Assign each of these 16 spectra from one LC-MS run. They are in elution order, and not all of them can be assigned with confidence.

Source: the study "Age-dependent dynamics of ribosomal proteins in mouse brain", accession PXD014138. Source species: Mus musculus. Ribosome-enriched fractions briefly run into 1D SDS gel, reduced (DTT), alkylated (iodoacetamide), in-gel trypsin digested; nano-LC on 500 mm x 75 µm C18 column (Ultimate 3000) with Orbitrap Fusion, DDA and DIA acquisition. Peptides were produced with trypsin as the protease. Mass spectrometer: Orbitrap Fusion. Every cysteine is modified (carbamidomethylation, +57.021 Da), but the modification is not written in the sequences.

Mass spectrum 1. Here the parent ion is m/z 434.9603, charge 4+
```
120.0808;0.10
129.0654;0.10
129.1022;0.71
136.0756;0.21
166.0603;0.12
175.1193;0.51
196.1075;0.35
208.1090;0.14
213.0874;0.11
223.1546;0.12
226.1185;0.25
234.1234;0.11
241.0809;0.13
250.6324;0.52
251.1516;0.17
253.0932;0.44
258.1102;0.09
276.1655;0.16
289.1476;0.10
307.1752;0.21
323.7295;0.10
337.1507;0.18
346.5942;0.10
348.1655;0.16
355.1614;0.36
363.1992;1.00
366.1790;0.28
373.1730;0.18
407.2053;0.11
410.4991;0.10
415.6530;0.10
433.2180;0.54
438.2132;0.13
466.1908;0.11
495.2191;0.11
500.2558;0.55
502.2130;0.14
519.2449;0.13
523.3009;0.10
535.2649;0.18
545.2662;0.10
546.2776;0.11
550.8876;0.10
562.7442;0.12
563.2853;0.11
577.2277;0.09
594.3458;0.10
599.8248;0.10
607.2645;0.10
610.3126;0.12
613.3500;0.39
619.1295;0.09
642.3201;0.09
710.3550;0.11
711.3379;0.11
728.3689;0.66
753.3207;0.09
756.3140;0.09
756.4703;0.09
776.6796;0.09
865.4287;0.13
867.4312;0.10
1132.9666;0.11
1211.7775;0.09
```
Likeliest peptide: [Formyl]-SKEEQELHDIHSTR (90%)
PTMs: formylation on the N-terminus
Chemical formula: C71H113N23O28
Theoretical neutral mass: 1735.8125 Da
Intensity explained: 54%
Source protein: Neuronal membrane glycoprotein M6-a (Gpm6a, P35802)
Measured neutral mass: 1735.812 Da
Annotation:
175.1193 → y1
276.1655 → y2
363.1992 → y3
500.2558 → y4
250.6324 → y4^2
307.1752 → y5^2
728.3689 → y6
865.4287 → y7
433.2180 → y7^2
289.1476 → y7^3
373.1730 → b3
502.2130 → b4
562.7442 → b9^2
710.3550 → y6-H2O
711.3379 → y6-NH3
226.1185 → b2-H2O
355.1614 → b3-H2O
223.1546 → LH-CO internal
251.1516 → LH internal
253.0932 → HD internal
258.1102 → EQ internal
366.1790 → LHD internal
495.2191 → ELHD internal

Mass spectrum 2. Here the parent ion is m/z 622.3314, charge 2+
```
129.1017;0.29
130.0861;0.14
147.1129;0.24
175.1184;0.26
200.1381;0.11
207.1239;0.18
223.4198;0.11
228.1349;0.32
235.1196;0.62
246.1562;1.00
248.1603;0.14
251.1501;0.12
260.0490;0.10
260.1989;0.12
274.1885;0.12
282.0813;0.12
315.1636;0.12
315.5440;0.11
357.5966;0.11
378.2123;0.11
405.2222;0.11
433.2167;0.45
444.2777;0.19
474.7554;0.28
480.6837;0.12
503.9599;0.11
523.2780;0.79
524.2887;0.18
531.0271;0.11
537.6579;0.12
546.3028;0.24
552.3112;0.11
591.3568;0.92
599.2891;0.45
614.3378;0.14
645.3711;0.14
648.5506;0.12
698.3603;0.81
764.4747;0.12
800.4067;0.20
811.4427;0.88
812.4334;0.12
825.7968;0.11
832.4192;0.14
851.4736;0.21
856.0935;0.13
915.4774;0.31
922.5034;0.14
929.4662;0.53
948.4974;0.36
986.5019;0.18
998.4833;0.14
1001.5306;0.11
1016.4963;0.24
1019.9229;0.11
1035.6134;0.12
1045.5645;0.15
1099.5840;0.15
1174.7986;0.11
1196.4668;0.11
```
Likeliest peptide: [Formyl]-GIPHLVTHDAR (85%)
PTMs: formylation on the N-terminus
Chemical formula: C54H86N18O16
Theoretical neutral mass: 1242.6469 Da
Intensity explained: 47%
Measured neutral mass: 1242.648 Da
Annotation:
175.1184 → y1
246.1562 → y2
599.2891 → y5
698.3603 → y6
811.4427 → y7
948.4974 → y8
474.7554 → y8^2
1045.5645 → y9
523.2780 → y9^2
433.2167 → b4
546.3028 → b5
645.3711 → b6
405.2222 → a4
207.1239 → PH-CO internal
235.1196 → PH internal
251.1501 → HL internal

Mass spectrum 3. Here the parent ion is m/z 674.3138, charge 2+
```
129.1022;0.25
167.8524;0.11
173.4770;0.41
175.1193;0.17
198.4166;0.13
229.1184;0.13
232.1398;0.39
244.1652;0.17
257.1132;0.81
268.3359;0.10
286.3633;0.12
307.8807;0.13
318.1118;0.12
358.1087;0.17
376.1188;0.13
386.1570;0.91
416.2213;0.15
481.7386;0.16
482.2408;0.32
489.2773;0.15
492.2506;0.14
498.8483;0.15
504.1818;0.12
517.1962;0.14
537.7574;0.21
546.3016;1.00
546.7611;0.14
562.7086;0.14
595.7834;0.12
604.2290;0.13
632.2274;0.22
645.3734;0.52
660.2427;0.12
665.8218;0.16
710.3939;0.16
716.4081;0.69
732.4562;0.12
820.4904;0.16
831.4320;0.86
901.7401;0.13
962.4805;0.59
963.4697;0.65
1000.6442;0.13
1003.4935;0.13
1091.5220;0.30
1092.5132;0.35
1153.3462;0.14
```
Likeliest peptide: [Formyl]-EVEMDAVGKEGR (90%)
PTMs: formylation on the N-terminus
Chemical formula: C54H90N16O22S
Theoretical neutral mass: 1346.6136 Da
Intensity explained: 62%
Source protein: Carbamoyl-phosphate synthase [ammonia], mitochondrial (Cps1, Q8C196)
Measured neutral mass: 1346.613 Da
Annotation:
175.1193 → y1
232.1398 → y2
489.2773 → y4
546.3016 → y5
645.3734 → y6
716.4081 → y7
831.4320 → y8
416.2213 → y8^2
962.4805 → y9
481.7386 → y9^2
1091.5220 → y10
257.1132 → b2
386.1570 → b3
517.1962 → b4
632.2274 → b5
537.7574 → y10-NH3^2
229.1184 → a2
604.2290 → a5
318.1118 → MDA internal
358.1087 → EMD-H2O internal
376.1188 → EMD internal

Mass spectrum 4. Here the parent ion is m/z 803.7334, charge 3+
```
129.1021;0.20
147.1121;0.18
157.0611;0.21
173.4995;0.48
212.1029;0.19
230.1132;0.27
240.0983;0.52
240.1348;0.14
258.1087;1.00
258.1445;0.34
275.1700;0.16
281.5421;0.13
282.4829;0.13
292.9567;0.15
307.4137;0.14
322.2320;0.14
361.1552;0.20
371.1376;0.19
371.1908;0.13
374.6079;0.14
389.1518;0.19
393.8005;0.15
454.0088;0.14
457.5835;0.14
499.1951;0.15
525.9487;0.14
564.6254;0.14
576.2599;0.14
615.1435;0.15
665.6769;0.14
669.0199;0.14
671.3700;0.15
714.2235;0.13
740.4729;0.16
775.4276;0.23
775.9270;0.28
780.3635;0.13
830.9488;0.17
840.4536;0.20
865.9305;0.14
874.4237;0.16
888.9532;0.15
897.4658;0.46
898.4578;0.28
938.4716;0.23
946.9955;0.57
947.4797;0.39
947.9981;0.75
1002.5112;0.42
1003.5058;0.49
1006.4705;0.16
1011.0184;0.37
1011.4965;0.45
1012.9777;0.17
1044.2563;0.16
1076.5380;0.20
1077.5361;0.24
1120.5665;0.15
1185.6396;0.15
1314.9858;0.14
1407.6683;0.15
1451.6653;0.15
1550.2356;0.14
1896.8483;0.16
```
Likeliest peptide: [Formyl]-QTMQVDEHARPQTTLEQLQK (90%)
PTMs: formylation on the N-terminus
Chemical formula: C100H165N31O36S
Theoretical neutral mass: 2408.1754 Da
Intensity explained: 49%
Source protein: 3-ketoacyl-CoA thiolase, mitochondrial (Acaa2, Q8BWT1)
Measured neutral mass: 2408.178 Da
Annotation:
147.1121 → y1
275.1700 → y2
1185.6396 → y10
671.3700 → y11^2
775.4276 → y13^2
897.4658 → y15^2
946.9955 → y16^2
1011.0184 → y17^2
1076.5380 → y18^2
157.0611 → b1
258.1087 → b2
389.1518 → b3
129.1021 → y1-H2O
258.1445 → y2-NH3
830.9488 → y14-H2O^2
888.9532 → y15-NH3^2
938.4716 → y16-NH3^2
1002.5112 → y17-NH3^2
240.0983 → b2-H2O
371.1376 → b3-H2O
499.1951 → b4-H2O
874.4237 → b15-NH3^2
230.1132 → a2
361.1552 → a3
371.1908 → LEQ internal
775.9270 → y13^2 13C

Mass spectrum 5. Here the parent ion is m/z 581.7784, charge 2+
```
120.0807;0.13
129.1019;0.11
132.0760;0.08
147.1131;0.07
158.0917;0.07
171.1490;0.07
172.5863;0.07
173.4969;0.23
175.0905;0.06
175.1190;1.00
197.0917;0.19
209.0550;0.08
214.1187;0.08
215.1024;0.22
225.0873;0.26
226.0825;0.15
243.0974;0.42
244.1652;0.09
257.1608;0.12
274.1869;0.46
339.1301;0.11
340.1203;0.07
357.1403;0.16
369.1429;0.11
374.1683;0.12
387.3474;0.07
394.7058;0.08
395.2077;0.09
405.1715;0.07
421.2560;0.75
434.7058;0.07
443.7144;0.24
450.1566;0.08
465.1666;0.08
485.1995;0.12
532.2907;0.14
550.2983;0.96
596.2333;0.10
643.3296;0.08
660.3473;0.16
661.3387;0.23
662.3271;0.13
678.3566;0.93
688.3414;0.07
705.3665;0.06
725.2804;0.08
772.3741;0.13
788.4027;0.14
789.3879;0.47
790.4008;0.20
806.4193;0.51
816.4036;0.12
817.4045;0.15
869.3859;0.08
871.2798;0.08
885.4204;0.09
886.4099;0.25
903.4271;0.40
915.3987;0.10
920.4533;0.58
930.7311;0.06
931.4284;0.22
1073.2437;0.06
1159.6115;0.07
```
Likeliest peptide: [Formyl]-DVNQQEFVR (90%)
PTMs: formylation on the N-terminus
Chemical formula: C49H75N15O18
Theoretical neutral mass: 1161.5415 Da
Intensity explained: 66%
Source protein: Small ribosomal subunit protein eS19 (Rps19, Q9CZX8)
Measured neutral mass: 1161.542 Da
Annotation:
175.1190 → y1
274.1869 → y2
421.2560 → y3
550.2983 → y4
678.3566 → y5
806.4193 → y6
920.4533 → y7
243.0974 → b2
357.1403 → b3
485.1995 → b4
158.0917 → y1-NH3
257.1608 → y2-NH3
532.2907 → y4-H2O
660.3473 → y5-H2O
788.4027 → y6-H2O
789.3879 → y6-NH3
394.7058 → y6-H2O^2
903.4271 → y7-NH3
225.0873 → b2-H2O
339.1301 → b3-H2O
596.2333 → b5-NH3
725.2804 → b6-NH3
215.1024 → a2
214.1187 → VN internal
120.0807 → imm F

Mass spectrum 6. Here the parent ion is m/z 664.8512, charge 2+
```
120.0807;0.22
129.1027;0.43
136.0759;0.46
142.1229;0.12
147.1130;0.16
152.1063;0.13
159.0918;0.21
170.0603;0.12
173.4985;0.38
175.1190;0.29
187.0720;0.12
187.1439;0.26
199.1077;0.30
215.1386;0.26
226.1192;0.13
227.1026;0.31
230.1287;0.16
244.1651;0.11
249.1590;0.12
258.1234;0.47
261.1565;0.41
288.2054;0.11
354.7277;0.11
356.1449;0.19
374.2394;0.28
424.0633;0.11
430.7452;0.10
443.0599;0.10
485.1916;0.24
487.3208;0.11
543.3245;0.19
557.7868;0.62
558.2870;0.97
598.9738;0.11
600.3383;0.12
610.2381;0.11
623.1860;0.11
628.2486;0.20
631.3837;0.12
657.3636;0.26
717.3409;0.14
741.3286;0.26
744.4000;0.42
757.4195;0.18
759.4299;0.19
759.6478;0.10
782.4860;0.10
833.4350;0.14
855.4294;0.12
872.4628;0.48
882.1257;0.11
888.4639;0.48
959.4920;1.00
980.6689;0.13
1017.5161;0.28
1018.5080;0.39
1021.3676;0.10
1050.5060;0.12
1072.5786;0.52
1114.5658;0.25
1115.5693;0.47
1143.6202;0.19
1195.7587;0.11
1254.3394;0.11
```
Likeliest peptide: LTPEEE[Methyl]EILNK (45%) or LTPEEEE[Methyl]ILNK (40%)
These differ only in where the modification sits.
Source protein: Small ribosomal subunit protein eS8 (Rps8, P62242)
Measured neutral mass: 1327.688 Da
Annotation under the best match:
147.1130 → y1
261.1565 → y2
374.2394 → y3
487.3208 → y4
759.4299 → y6
888.4639 → y7
1017.5161 → y8
1114.5658 → y9
557.7868 → y9^2
215.1386 → b2
129.1027 → y1-H2O
187.1439 → a2
356.1449 → PEE internal
628.2486 → PEEE[Methyl]E internal
741.3286 → PEEE[Methyl]EI internal

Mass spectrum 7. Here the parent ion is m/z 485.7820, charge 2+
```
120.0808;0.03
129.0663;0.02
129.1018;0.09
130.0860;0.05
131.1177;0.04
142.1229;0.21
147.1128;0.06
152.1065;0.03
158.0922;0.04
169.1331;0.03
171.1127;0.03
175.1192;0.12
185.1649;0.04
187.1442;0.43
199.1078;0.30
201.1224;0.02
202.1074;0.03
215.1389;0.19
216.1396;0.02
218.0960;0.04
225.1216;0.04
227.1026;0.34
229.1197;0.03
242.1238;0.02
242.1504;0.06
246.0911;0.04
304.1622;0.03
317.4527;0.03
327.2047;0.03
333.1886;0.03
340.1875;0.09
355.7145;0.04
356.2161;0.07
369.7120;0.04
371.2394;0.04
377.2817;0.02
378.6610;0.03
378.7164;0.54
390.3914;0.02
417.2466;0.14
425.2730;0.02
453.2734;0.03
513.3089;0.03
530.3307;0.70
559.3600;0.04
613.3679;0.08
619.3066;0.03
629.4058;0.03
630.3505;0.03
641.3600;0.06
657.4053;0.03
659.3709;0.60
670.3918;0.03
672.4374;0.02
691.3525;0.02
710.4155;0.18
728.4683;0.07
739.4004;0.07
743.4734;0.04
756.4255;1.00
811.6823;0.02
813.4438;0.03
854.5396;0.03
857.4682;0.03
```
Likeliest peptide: ITPELLT[Formyl]R (90%)
PTMs: formylation on T7
Chemical formula: C43H75N11O14
Theoretical neutral mass: 969.5495 Da
Intensity explained: 72%
Source protein: Hexokinase-1 (Hk1, P17710)
Measured neutral mass: 969.549 Da
Annotation:
175.1192 → y1
304.1622 → y2
417.2466 → y3
530.3307 → y4
659.3709 → y5
756.4255 → y6
378.7164 → y6^2
857.4682 → y7
215.1389 → b2
158.0922 → y1-NH3
513.3089 → y4-NH3
641.3600 → y5-H2O
739.4004 → y6-NH3
369.7120 → y6-H2O^2
187.1442 → a2
171.1127 → TP-CO internal
199.1078 → TP internal
227.1026 → PE internal
340.1875 → PEL internal
356.2161 → ELL internal
453.2734 → PELL internal
216.1396 → b2 13C

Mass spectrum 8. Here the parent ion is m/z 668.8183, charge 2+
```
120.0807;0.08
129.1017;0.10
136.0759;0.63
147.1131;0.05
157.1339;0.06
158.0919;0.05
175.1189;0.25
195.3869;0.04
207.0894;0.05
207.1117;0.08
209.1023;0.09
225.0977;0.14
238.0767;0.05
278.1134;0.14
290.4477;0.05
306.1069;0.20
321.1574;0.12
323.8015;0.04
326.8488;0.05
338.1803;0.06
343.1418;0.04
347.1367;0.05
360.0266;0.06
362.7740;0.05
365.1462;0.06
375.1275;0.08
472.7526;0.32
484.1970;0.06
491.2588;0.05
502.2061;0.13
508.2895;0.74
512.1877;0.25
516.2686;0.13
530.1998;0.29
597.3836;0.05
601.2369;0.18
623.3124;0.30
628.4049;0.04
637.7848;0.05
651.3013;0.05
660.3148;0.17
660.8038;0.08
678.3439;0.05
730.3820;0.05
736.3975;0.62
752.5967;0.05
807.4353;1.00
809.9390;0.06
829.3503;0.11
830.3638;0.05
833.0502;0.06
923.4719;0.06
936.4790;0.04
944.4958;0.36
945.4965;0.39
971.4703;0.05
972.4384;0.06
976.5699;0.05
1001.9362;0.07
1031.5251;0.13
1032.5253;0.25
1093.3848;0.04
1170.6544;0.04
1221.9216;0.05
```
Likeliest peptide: [Formyl]-NYSHALDGLYR (90%)
PTMs: formylation on the N-terminus
Chemical formula: C59H85N17O19
Theoretical neutral mass: 1335.6208 Da
Intensity explained: 76%
Source protein: Mitochondrial dicarboxylate carrier (Slc25a10, Q9QZD8)
Measured neutral mass: 1335.622 Da
Annotation:
175.1189 → y1
338.1803 → y2
508.2895 → y4
623.3124 → y5
736.3975 → y6
807.4353 → y7
944.4958 → y8
472.7526 → y8^2
1031.5251 → y9
516.2686 → y9^2
306.1069 → b2
530.1998 → b4
601.2369 → b5
829.3503 → b7
158.0919 → y1-NH3
321.1574 → y2-NH3
491.2588 → y4-NH3
375.1275 → b3-H2O
512.1877 → b4-H2O
278.1134 → a2
365.1462 → a3
502.2061 → a4
660.3148 → precursor-NH3^2
207.0894 → SH-H2O internal
209.1023 → HA internal
225.0977 → SH internal
136.0759 → imm Y
945.4965 → y8 13C

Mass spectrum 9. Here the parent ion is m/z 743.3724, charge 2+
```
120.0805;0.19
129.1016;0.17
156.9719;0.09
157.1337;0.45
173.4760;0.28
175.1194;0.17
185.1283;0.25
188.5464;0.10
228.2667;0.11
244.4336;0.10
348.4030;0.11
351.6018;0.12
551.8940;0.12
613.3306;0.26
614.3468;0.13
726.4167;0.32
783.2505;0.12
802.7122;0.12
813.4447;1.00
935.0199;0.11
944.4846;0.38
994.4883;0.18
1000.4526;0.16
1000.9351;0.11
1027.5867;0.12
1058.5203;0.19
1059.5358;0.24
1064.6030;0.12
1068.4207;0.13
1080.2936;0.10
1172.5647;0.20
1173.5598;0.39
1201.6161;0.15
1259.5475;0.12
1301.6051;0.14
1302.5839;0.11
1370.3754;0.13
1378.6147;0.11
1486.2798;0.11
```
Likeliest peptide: ALENNMSLD[Dehydrated]EIVR (75%) or ALENNMSLDE[Dehydrated]IVR (10%)
These differ only in where the modification sits.
Source protein: Carbamoyl-phosphate synthase [ammonia], mitochondrial (Cps1, Q8C196)
Measured neutral mass: 1484.730 Da
Annotation under the best match:
175.1194 → y1
613.3306 → y5
726.4167 → y6
813.4447 → y7
944.4846 → y8
1058.5203 → y9
1172.5647 → y10
1301.6051 → y11
185.1283 → b2
157.1337 → a2

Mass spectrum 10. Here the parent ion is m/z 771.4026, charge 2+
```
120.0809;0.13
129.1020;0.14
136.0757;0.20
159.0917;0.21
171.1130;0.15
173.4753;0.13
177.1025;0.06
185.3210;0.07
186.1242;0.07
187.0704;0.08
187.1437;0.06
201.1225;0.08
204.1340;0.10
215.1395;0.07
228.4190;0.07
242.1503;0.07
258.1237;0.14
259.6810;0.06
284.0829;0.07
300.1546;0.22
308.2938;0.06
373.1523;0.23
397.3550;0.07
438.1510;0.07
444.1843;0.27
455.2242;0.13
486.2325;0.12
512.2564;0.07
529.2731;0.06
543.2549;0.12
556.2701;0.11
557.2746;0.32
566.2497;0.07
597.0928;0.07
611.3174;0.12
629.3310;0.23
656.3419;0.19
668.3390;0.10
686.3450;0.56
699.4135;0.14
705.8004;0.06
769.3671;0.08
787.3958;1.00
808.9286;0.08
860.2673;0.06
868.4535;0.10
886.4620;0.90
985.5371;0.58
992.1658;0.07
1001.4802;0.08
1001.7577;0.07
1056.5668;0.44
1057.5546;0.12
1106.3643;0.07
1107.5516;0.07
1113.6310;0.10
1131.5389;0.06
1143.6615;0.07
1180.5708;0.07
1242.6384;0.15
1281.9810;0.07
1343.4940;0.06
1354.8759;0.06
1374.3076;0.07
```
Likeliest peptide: LGEWAVVTGGTD[Dehydrated]GIGK (70%) or LGEWAVVTGGT[Dehydrated]DGIGK (20%)
These differ only in where the modification sits.
Measured neutral mass: 1540.791 Da
Annotation under the best match:
204.1340 → y2
629.3310 → y7
686.3450 → y8
787.3958 → y9
886.4620 → y10
985.5371 → y11
1056.5668 → y12
1242.6384 → y13
171.1130 → b2
300.1546 → b3
486.2325 → b4
557.2746 → b5
656.3419 → b6
129.1020 → y1-H2O
186.1242 → y2-H2O
611.3174 → y7-H2O
668.3390 → y8-H2O
868.4535 → y10-H2O
529.2731 → a5
187.0704 → GE internal
201.1225 → VT internal
258.1237 → WA internal
373.1523 → GEW internal
444.1843 → GEWA internal
159.0917 → imm W

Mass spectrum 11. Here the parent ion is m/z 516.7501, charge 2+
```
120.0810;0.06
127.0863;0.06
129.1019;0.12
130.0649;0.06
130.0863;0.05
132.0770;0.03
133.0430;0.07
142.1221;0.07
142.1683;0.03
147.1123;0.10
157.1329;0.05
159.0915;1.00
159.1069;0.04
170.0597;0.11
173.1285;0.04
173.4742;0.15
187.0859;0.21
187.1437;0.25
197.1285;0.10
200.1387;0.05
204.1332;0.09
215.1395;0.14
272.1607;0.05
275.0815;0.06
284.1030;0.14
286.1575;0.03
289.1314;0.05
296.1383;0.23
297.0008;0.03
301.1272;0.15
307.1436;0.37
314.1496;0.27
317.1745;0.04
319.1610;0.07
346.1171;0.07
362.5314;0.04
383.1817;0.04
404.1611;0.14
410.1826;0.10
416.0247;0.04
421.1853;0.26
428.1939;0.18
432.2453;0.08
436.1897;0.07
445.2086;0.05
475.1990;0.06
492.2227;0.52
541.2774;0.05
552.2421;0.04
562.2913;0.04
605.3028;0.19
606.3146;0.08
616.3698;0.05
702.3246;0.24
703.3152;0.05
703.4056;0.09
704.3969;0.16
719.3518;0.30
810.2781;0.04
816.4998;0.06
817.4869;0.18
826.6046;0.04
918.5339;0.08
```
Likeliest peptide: [Formyl]-VWNLANCK (90%)
PTMs: formylation on the N-terminus
Chemical formula: C45H69N13O13S
Theoretical neutral mass: 1031.4859 Da
Intensity explained: 60%
Source protein: Small ribosomal subunit protein RACK1 (Rack1, P68040)
Measured neutral mass: 1031.486 Da
Annotation:
147.1123 → y1
307.1436 → y2
421.1853 → y3
492.2227 → y4
605.3028 → y5
719.3518 → y6
314.1496 → b2
428.1939 → b3
541.2774 → b4
129.1019 → y1-H2O
130.0863 → y1-NH3
289.1314 → y2-H2O
404.1611 → y3-NH3
475.1990 → y4-NH3
702.3246 → y6-NH3
296.1383 → b2-H2O
410.1826 → b3-H2O
286.1575 → a2
275.0815 → NC internal
301.1272 → WN internal
346.1171 → ANC internal
133.0430 → imm C(cam)
159.0915 → imm W

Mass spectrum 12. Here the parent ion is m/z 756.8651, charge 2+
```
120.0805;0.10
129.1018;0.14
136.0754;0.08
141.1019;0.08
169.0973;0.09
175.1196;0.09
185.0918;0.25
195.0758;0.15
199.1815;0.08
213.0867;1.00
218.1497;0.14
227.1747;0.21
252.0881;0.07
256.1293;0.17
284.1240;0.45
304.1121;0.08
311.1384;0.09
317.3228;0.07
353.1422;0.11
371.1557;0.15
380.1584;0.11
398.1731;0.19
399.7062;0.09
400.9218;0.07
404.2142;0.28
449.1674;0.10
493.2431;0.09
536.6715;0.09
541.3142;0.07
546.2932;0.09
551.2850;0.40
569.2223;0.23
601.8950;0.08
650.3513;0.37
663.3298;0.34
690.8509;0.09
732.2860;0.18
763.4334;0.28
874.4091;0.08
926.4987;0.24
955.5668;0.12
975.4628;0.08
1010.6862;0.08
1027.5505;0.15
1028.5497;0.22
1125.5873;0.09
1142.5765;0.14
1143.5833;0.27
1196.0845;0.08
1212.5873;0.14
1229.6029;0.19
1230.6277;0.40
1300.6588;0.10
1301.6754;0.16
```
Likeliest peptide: [Formyl]-SPASDTYIVFGEAK (90%)
PTMs: formylation on the N-terminus
Chemical formula: C68H101N15O24
Theoretical neutral mass: 1511.7144 Da
Intensity explained: 61%
Source protein: Nascent polypeptide-associated complex subunit alpha (Naca, Q60817)
Measured neutral mass: 1511.716 Da
Annotation:
218.1497 → y2
404.2142 → y4
551.2850 → y5
650.3513 → y6
763.4334 → y7
926.4987 → y8
1027.5505 → y9
1142.5765 → y10
1229.6029 → y11
1300.6588 → y12
213.0867 → b2
284.1240 → b3
371.1557 → b4
129.1018 → y1-H2O
1212.5873 → y11-NH3
195.0758 → b2-H2O
353.1422 → b4-H2O
569.2223 → b6-H2O
732.2860 → b7-H2O
185.0918 → a2
256.1293 → a3
141.1019 → PA-CO internal
169.0973 → PA internal
304.1121 → SDT internal
120.0805 → imm F
136.0754 → imm Y

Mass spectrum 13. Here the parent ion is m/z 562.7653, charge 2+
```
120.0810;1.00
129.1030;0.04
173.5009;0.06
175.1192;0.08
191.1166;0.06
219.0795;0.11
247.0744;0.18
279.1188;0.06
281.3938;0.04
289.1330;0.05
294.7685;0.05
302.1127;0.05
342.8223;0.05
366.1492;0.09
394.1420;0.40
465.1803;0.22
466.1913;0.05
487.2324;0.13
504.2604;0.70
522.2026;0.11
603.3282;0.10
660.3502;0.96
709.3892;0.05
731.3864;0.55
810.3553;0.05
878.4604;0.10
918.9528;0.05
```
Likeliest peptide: [Formyl]-SMFAGVPTMR (90%)
PTMs: formylation on the N-terminus
Chemical formula: C48H77N13O14S2
Theoretical neutral mass: 1123.5154 Da
Intensity explained: 90%
Source protein: Surfeit locus protein 4 (Surf4, Q64310)
Measured neutral mass: 1123.516 Da
Annotation:
175.1192 → y1
504.2604 → y4
603.3282 → y5
660.3502 → y6
731.3864 → y7
878.4604 → y8
247.0744 → b2
394.1420 → b3
465.1803 → b4
522.2026 → b5
289.1330 → y2-NH3
487.2324 → y4-NH3
219.0795 → a2
366.1492 → a3
279.1188 → MF internal
120.0810 → imm F

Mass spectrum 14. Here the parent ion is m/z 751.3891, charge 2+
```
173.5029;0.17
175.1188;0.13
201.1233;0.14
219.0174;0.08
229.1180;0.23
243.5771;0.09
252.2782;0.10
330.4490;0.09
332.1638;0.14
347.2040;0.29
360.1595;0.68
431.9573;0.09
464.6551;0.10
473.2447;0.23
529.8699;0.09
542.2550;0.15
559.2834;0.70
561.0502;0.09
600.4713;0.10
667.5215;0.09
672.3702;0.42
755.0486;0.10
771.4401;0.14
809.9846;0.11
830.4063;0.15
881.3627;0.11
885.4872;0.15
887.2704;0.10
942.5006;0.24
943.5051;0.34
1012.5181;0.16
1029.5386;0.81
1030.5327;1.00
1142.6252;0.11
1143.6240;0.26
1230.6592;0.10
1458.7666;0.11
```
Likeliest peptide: [Formyl]-SIMISGNVLPDATR (85%)
PTMs: formylation on the N-terminus
Chemical formula: C63H108N18O22S
Theoretical neutral mass: 1500.7606 Da
Intensity explained: 76%
Source protein: Galectin-9 (Lgals9, O08573)
Measured neutral mass: 1500.764 Da
Annotation:
175.1188 → y1
347.2040 → y3
559.2834 → y5
672.3702 → y6
771.4401 → y7
885.4872 → y8
942.5006 → y9
1029.5386 → y10
1142.6252 → y11
229.1180 → b2
360.1595 → b3
473.2447 → b4
830.4063 → b8
943.5051 → b9
1012.5181 → y10-NH3
542.2550 → b5-H2O
201.1233 → a2
332.1638 → a3
1030.5327 → y10 13C

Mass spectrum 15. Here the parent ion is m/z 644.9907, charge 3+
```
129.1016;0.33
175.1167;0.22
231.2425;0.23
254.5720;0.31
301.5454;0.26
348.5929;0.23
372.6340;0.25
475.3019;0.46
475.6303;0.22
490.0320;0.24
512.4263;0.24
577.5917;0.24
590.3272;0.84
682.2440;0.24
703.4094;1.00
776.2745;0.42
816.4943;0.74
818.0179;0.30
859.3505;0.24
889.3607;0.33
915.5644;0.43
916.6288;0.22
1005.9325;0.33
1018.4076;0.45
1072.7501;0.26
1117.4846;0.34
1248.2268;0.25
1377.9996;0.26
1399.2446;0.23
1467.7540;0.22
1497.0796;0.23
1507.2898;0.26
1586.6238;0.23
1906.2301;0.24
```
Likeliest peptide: [Formyl]-DKEEDMLEVLLDATKR (80%)
Measured neutral mass: 1931.950 Da
Annotation:
175.1167 → y1
475.3019 → y4
590.3272 → y5
703.4094 → y6
816.4943 → y7
915.5644 → y8
776.2745 → b6
889.3607 → b7
1018.4076 → b8
1117.4846 → b9

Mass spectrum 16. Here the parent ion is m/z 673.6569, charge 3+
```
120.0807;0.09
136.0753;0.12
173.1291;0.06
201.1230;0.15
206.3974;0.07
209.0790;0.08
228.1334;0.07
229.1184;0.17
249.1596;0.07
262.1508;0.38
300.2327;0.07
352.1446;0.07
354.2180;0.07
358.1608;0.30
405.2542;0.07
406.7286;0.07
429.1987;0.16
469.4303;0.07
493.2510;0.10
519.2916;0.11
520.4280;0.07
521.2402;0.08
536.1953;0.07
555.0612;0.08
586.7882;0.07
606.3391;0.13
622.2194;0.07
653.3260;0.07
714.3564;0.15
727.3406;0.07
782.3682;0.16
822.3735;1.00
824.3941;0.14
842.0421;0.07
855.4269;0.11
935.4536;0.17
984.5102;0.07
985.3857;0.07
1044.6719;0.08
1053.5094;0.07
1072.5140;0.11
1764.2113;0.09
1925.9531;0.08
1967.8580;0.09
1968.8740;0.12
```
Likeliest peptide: [Formyl]-SLEAYLNQHLPGFGSDSR (80%) or S[Formyl]LEAYLNQHLPGFGSDSR (5%)
These differ only in where the modification sits.
Source protein: Acyl-CoA dehydrogenase family member 11 (Acad11, Q80XL6)
Measured neutral mass: 2017.949 Da
Annotation under the best match:
262.1508 → y2
822.3735 → y8
935.4536 → y9
1072.5140 → y10
714.3564 → y13^2
229.1184 → b2
358.1608 → b3
429.1987 → b4
201.1230 → a2
228.1334 → LN internal
493.2510 → LNQH internal
120.0807 → imm F
136.0753 → imm Y